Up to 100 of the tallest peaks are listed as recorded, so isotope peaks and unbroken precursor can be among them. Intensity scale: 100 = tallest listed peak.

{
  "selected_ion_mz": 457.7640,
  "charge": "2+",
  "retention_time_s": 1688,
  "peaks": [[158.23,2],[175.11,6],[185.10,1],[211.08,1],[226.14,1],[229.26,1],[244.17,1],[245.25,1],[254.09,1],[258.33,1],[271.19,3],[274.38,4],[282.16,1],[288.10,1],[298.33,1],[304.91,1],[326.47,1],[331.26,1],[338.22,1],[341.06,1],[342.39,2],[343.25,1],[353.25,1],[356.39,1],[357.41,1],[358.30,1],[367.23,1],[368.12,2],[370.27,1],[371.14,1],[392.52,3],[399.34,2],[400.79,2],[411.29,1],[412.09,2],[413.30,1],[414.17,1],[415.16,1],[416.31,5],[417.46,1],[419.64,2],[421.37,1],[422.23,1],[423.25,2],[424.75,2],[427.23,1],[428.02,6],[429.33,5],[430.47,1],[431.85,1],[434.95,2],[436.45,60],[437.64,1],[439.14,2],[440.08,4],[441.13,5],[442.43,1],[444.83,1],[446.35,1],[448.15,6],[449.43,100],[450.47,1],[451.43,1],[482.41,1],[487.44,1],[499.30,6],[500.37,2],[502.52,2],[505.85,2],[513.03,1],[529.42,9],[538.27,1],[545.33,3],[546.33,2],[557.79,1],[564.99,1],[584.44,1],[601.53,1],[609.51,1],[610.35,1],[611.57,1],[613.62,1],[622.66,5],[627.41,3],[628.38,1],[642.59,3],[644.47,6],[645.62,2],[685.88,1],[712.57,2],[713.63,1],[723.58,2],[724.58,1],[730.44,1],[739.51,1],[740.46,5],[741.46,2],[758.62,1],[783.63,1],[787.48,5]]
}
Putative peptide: [Carbamyl]-ARVEQIR (favoured)
Neutral mass: 913.513 Da
Matched peaks: b4 499.30; y5 644.47; y1 175.11; y3 416.31; b6 740.46; y4 545.33; a3 342.39; y5 isotope 645.62; b6 isotope 741.46; b4 isotope 500.37; y3 isotope 417.46

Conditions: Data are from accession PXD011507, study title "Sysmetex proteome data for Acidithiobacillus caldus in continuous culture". Organism(s): Acidithiobacillus caldus. Conditions of this sample: strain: DSM 8584; genome: GCF_000175575.2; setting: axenic continuous culture, 38 °C; medium: Mackintosh basal salt medium with 5 mM potassium tetrathionate, pH 2.0. Digestion: trypsin. Fragmentation by CID; spectra measured on LTQ Orbitrap Elite. Fragment m/z values are accurate only to about 0.5.